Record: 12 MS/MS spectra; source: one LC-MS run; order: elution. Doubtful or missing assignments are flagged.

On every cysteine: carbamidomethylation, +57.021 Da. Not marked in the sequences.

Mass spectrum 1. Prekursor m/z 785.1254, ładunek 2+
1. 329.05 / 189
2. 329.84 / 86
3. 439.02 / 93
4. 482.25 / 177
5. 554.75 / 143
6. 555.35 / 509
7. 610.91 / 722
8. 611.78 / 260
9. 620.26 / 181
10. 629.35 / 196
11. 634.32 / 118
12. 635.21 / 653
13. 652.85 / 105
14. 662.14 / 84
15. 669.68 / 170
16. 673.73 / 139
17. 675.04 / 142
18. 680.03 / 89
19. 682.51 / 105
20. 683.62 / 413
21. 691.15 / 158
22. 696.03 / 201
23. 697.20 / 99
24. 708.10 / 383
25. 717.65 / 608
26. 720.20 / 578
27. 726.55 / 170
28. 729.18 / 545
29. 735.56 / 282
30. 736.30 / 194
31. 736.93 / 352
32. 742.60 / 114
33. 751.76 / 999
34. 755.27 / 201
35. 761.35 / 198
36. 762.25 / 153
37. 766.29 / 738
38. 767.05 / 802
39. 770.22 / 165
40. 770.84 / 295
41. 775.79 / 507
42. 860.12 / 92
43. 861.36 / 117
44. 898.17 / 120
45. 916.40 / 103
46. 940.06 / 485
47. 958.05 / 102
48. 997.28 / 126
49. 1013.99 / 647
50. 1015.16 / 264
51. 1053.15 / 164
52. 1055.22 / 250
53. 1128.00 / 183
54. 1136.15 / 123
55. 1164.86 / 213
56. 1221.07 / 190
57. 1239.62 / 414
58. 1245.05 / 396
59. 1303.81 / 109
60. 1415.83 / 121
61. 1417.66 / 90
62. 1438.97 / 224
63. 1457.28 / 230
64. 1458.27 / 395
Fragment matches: none made
Assignment: unidentified

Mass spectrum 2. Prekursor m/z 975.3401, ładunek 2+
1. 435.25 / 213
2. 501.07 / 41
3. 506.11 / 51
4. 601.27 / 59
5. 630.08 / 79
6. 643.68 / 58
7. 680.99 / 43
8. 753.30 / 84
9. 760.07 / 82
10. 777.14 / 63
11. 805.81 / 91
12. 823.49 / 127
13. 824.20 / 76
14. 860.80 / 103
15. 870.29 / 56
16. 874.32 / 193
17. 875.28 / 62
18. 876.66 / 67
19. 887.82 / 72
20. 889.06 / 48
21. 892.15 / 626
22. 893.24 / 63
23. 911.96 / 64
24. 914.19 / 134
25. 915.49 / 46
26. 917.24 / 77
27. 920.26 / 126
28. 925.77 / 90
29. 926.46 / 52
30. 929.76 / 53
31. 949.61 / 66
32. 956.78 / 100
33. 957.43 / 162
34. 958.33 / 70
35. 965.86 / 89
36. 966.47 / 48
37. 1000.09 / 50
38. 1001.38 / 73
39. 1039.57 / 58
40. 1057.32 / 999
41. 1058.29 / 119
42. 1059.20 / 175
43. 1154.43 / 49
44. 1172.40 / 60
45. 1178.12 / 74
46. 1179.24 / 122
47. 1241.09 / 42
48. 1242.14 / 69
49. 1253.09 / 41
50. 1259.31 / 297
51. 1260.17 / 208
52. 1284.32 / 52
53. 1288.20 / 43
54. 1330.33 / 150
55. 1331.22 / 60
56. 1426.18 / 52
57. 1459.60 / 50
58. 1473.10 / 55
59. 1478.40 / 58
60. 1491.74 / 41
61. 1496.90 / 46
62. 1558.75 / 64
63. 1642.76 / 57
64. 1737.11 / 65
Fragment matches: none made
Assignment: none found

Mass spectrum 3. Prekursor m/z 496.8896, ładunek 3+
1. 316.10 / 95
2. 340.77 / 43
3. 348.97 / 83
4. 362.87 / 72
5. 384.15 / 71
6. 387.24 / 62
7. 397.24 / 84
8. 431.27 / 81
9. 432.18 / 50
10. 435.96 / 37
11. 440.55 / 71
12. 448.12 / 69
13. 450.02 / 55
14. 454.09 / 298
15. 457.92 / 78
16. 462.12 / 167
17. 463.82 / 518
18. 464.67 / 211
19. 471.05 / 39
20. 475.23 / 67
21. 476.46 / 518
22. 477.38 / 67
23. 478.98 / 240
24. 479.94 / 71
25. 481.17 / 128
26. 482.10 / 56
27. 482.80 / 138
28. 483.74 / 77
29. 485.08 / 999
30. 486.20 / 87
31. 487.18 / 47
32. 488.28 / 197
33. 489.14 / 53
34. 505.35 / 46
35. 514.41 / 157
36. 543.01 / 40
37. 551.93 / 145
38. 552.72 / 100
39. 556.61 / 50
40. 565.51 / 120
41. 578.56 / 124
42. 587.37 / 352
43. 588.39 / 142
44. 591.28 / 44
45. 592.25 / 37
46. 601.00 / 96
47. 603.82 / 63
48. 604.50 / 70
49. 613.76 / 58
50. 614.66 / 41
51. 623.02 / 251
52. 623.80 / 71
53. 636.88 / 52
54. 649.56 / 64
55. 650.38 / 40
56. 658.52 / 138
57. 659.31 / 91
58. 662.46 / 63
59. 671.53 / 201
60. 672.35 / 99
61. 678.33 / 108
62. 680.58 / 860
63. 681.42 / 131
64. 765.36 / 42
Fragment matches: none made
Assignment: no peptide assigned

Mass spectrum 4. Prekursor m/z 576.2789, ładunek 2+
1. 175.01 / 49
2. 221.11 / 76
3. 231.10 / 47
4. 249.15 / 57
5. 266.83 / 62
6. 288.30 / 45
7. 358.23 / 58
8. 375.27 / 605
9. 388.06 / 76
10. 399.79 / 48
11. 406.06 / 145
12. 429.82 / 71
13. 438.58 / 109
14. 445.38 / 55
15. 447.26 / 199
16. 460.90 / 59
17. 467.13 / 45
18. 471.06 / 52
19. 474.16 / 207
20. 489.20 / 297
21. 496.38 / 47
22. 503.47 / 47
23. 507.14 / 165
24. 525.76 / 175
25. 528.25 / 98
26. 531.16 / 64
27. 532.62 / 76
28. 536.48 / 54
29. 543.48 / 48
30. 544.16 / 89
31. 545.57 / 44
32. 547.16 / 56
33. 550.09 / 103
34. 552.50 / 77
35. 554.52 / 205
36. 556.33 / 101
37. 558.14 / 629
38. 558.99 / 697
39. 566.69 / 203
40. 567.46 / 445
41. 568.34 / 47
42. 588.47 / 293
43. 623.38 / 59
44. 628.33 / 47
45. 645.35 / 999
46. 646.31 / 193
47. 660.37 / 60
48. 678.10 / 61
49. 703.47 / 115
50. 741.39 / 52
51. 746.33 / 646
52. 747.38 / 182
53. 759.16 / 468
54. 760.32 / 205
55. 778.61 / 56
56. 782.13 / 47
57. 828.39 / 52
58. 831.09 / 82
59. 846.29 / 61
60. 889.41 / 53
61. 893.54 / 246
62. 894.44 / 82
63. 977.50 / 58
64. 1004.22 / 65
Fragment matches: none made
Assignment: unknown

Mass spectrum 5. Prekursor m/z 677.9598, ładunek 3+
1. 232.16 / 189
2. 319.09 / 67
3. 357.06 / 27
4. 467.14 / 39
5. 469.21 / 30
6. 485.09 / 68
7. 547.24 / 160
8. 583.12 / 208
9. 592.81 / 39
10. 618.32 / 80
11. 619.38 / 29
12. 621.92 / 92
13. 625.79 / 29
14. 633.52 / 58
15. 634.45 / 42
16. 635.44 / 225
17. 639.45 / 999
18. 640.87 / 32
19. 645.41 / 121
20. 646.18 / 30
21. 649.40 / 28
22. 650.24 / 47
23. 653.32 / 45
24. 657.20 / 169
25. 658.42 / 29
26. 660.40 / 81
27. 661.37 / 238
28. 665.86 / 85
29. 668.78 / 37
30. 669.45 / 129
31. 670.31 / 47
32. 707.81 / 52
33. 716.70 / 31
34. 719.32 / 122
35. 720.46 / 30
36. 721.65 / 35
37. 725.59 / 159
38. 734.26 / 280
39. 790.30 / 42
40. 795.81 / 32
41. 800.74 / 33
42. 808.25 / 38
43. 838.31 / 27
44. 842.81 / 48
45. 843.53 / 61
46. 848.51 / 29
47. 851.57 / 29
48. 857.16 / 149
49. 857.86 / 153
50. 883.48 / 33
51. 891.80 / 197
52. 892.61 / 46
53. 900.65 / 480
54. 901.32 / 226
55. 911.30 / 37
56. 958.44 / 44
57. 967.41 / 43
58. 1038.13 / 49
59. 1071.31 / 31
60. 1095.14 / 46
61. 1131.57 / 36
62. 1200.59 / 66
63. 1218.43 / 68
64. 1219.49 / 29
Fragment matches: 232.16 y2, 319.09 y3, 547.24 y5, 618.32 y6, 719.32 y7, 790.30 y8, 469.21 y9 2+, 633.52 y13 2+, 725.59 y15 2+, 583.12 b5, 838.31 b8, 967.41 b9, 621.92 b12 2+, 657.20 b13 2+, 707.81 b14 2+, 800.74 b16 2+, 857.16 b17 2+, 900.65 b18 2+, 485.09 b5-H3PO4, 734.26 b15-H2O 2+, 808.25 b17-H3PO4 2+, 891.80 b18-H2O 2+, 645.41 precursor-H3PO4 3+, 619.38 y6 isotope, 720.46 y7 isotope
Assignment: SS(+79.97)QEAPSAEAGFATADLSGR (low, 55%); or S(+79.97)SQEAPSAEAGFATADLSGR (low, 40%)

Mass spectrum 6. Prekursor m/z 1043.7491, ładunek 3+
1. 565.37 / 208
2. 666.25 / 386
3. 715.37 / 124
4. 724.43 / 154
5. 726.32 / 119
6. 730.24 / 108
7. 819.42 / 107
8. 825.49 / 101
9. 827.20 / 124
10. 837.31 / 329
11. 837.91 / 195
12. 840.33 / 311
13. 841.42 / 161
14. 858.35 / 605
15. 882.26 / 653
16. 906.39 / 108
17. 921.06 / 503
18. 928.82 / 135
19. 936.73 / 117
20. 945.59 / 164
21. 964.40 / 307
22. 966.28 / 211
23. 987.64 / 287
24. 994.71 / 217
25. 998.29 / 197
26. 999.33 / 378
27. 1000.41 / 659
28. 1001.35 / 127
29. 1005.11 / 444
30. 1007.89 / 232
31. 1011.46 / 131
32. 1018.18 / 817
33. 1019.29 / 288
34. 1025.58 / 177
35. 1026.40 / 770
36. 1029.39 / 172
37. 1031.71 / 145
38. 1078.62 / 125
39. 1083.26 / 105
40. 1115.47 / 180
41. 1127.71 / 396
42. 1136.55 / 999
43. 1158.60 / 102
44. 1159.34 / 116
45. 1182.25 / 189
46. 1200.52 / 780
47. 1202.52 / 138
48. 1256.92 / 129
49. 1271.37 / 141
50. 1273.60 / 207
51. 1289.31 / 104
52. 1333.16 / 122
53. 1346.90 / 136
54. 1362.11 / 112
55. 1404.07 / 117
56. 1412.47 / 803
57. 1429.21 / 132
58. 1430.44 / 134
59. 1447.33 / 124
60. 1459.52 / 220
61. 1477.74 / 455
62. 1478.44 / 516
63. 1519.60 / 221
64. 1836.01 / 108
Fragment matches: 565.37 y4, 666.25 y5, 882.26 y7, 1029.39 y8, 1158.60 y9, 1273.60 y10, 1447.33 y12, 724.43 y12 2+, 837.31 y14 2+, 921.06 y15 2+, 964.40 y16 2+, 1007.89 y17 2+, 1136.55 y19 2+, 1200.52 y20 2+, 1256.92 y21 2+, 730.24 b7, 858.35 b8, 1018.18 b9, 1115.47 b10, 1202.52 b11, 1289.31 b12, 928.82 b17 2+, 1346.90 b24 2+, 1412.47 b25 2+, 1478.44 b26 2+, 1430.44 y12-NH3, 840.33 b8-H2O, 1000.41 b9-H2O, 1429.21 b26-H3PO4 2+, 841.42 b8-H2O isotope, 1019.29 b9 isotope
Assignment: VVTSDDIQCPSSS(+79.97)PESSDEFSETQMMR (fairly high, 90%); or VVTSDDIQCPSS(+79.97)SPESSDEFSETQMMR (very low, 5%)
Order taken from the database: V1-D6, P14-E15, S21-E22

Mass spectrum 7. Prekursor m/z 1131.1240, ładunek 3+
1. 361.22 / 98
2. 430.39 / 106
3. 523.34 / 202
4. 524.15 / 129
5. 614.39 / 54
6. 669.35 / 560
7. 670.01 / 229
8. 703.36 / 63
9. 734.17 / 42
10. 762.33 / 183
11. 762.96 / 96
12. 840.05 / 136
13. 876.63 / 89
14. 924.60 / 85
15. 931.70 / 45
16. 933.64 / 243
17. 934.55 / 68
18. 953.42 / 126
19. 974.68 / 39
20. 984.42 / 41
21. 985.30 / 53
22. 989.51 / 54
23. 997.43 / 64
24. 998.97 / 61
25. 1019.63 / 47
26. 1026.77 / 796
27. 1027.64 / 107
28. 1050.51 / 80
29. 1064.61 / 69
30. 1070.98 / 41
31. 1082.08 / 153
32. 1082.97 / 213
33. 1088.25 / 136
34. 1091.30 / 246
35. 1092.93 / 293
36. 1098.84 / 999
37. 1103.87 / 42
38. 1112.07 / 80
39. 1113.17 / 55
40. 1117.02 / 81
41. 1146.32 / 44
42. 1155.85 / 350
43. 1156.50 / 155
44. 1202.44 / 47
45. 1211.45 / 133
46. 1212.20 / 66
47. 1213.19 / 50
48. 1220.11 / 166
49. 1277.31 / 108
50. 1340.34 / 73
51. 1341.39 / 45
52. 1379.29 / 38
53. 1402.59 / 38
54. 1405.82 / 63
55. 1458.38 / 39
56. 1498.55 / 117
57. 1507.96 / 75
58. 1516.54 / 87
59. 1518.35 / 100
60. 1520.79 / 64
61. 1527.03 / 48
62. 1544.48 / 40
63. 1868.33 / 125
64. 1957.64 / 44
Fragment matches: 361.22 y3, 703.36 y6, 430.39 y7 2+, 523.34 y9 2+, 669.35 y11 2+, 762.33 y13 2+, 876.63 y15 2+, 933.64 y16 2+, 1026.77 y18 2+, 1091.30 y19 2+, 1155.85 y20 2+, 1220.11 y21 2+, 1405.82 y24 2+, 985.30 y26 3+, 840.05 b7, 953.42 b8, 1340.34 b11, 1868.33 b16, 1202.44 b21 2+, 1516.54 b26 2+, 1544.48 b27 2+, 1156.50 y10-H2O, 1146.32 y20-H2O 2+, 984.42 b9-H3PO4, 1379.29 b12-H2O, 924.60 y16-H2O 2+ or y16-NH3 2+, 1082.08 b9 or y19-H2O 2+, 1211.45 b10 or y21-NH3 2+, 1098.84 precursor-H3PO4 3+, 1341.39 b11 isotope
Assignment: (+42.01)-S(+79.97)DLGSEELEEEGENDLGEYEGERNEVGER (low, 55%); or (+42.01)-SDLGS(+79.97)EELEEEGENDLGEYEGERNEVGER (low, 40%)

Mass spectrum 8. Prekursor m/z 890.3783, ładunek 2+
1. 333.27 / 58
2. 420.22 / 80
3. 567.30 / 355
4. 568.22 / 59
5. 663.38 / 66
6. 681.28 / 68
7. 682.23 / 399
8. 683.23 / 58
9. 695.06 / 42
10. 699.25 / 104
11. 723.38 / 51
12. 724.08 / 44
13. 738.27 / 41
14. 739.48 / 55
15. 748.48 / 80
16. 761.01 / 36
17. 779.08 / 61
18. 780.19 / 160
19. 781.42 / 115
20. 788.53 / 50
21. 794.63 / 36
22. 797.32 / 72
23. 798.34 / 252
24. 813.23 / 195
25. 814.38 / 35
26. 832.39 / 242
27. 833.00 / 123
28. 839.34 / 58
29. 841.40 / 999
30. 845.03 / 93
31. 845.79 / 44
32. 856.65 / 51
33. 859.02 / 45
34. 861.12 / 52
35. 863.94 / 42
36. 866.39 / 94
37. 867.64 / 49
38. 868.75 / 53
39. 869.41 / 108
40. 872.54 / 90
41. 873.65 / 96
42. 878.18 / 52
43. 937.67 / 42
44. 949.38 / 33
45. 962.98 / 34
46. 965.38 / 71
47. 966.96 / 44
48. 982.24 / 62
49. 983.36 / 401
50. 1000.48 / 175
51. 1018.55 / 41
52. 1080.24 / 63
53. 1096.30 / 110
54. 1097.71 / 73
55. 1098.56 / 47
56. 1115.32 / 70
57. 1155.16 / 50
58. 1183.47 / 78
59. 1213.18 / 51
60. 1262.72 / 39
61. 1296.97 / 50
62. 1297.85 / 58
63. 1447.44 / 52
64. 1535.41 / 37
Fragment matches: 333.27 y3, 420.22 y4, 567.30 y5, 682.23 y6, 813.23 y7, 983.36 y9, 1096.30 y10, 1183.47 y11, 1447.44 b13, 866.39 y8-H2O, 965.38 y9-H2O, 748.48 y14-H3PO4 2+, 699.25 b7-H3PO4, 779.08 b7-H2O, 780.19 b7-NH3, 798.34 b8-H3PO4, 878.18 b8-H2O, 869.41 b9-H3PO4, 949.38 b9-H2O, 1000.48 b10-H3PO4, 1080.24 b10-H2O, 1115.32 b11-H3PO4, 1535.41 b15-H3PO4, 841.40 precursor-H3PO4 2+, 568.22 y5 isotope, 683.23 y6 isotope, 814.38 y7 isotope
Assignment: SVS(+79.97)ENSLVAMDFSGEK (medium, 65%); or S(+79.97)VSENSLVAMDFSGEK (very low, 30%)

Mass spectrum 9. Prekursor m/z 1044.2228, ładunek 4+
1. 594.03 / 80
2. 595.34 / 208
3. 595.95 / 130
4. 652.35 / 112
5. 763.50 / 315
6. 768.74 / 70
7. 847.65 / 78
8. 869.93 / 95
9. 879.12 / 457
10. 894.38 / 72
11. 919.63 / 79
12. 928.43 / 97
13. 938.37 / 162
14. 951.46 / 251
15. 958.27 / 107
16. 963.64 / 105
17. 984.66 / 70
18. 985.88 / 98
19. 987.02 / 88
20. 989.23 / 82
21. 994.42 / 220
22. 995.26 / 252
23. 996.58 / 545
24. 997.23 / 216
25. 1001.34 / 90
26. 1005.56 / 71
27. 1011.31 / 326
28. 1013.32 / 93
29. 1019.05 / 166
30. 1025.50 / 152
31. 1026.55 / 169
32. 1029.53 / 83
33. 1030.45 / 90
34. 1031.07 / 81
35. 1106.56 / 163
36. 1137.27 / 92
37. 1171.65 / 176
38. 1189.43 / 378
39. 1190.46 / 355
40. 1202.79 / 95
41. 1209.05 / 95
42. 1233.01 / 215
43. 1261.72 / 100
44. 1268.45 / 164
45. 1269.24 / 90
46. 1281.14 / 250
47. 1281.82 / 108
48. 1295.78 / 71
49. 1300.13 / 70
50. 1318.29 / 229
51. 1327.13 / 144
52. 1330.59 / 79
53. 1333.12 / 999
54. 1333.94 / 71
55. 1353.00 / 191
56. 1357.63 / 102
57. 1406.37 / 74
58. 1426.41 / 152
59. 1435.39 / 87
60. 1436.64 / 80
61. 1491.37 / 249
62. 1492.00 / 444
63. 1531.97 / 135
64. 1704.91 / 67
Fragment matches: none made
Assignment: unidentified

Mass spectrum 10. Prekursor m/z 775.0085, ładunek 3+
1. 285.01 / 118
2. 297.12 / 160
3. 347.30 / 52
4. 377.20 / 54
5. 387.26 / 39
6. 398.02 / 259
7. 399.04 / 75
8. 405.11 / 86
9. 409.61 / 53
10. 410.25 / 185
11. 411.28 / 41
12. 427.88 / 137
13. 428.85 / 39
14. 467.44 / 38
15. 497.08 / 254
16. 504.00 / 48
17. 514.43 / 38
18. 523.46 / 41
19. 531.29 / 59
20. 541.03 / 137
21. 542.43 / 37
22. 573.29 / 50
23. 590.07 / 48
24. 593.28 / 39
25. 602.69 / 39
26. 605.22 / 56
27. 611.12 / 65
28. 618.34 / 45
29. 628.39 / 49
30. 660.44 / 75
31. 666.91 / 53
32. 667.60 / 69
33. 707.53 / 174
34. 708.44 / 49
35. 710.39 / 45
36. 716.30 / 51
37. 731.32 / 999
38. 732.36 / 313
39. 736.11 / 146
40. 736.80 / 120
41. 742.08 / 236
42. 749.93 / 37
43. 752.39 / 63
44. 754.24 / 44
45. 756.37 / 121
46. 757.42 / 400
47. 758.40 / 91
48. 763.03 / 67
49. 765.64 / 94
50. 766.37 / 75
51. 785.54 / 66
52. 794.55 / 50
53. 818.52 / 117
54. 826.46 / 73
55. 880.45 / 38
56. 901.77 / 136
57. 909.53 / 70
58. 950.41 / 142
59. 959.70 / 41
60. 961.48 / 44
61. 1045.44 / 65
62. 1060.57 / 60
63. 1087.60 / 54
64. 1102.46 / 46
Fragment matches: 405.11 y3, 605.22 y5, 736.11 y6, 1045.44 y9, 1102.46 y10, 818.52 y16 2+, 901.77 y17 2+, 590.07 b5-H3PO4
Assignment: QM(+15.99)NMS(+79.97)PPPGNAGPVIMSLEEK (low, 45%); or QMNM(+15.99)S(+79.97)PPPGNAGPVIMSLEEK (low, 45%)

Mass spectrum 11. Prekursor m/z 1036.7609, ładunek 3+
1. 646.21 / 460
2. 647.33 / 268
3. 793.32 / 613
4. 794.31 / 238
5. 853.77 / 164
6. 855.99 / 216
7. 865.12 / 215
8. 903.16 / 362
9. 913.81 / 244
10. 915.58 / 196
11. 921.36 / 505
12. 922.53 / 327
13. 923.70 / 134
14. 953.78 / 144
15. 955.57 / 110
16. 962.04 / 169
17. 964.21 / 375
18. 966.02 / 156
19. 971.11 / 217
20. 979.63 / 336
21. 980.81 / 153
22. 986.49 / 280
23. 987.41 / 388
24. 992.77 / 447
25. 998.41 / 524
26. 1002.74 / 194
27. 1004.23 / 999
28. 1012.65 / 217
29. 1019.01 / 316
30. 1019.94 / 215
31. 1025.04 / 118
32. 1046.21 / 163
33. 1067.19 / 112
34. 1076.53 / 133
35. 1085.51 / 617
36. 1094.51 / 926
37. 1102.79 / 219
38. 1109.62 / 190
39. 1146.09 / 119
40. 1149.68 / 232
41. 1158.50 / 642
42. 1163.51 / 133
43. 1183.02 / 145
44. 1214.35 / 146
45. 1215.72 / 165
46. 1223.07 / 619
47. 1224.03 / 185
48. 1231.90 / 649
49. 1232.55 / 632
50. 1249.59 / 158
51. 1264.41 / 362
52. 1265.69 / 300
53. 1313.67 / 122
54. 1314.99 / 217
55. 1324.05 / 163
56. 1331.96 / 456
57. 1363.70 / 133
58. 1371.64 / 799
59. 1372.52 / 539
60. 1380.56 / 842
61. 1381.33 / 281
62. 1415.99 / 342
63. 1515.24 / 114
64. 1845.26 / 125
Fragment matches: 646.21 y6, 793.32 y7, 921.36 y8, 1163.51 y10, 1264.41 y11, 903.16 y16 2+, 987.41 y17 2+, 1102.79 y20 2+, 1146.09 y21 2+, 998.41 y26 3+, 1515.24 b13, 1094.51 b19 2+, 1158.50 b20 2+, 1231.90 b21 2+, 1324.05 b23 2+, 1380.56 b24 2+, 1025.04 y19-H3PO4 2+, 913.81 b16-H2O 2+, 1085.51 b19-H2O 2+, 1109.62 b20-H3PO4 2+, 1183.02 b21-H3PO4 2+, 1223.07 b21-H2O 2+, 1314.99 b23-H2O 2+, 1331.96 b24-H3PO4 2+, 1371.64 b24-H2O 2+, 1004.23 precursor-H3PO4 3+, 794.31 y7 isotope, 922.53 y8 isotope
Assignment: DT(+79.97)YSDRSGSSS(+79.97)PDSEITELKFPSISQD (very low, 20%); or DTYS(+79.97)DRSGSSS(+79.97)PDSEITELKFPSISQD (very low, 20%); or DTY(+79.97)SDRSGSSS(+79.97)PDSEITELKFPSISQD (very low, 10%); or DT(+79.97)YSDRSGS(+79.97)SSPDSEITELKFPSISQD (very low, 5%)

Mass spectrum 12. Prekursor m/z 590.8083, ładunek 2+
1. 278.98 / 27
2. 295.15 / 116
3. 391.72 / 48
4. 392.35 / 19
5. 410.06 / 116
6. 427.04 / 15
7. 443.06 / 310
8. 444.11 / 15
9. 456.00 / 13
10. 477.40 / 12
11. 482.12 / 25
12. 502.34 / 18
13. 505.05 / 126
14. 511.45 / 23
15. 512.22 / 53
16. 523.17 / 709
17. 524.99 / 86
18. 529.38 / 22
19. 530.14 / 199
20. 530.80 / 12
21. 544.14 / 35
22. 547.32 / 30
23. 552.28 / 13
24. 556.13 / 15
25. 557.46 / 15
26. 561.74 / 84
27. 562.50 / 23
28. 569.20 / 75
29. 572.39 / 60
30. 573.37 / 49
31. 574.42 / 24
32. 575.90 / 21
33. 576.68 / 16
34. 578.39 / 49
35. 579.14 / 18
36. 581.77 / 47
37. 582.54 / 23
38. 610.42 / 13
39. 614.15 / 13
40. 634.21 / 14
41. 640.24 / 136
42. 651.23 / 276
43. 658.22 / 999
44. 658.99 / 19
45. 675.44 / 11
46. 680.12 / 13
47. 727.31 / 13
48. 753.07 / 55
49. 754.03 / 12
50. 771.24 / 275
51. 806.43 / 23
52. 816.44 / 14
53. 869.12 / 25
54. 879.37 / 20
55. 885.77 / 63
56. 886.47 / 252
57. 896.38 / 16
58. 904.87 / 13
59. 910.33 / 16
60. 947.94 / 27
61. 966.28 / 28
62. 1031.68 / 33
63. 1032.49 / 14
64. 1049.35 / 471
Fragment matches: none made
Assignment: unknown

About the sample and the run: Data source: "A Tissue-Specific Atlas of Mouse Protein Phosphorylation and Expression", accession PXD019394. Organism: Mus musculus. Conditions of this sample: run type: fraction series; material: testis; extract: phosphopeptides, SCX-IMAC enrichment; fraction: 3. The sample was digested using trypsin. Instrument: LTQ Orbitrap, CID. The fragment scans are low resolution (about ±0.5 m/z).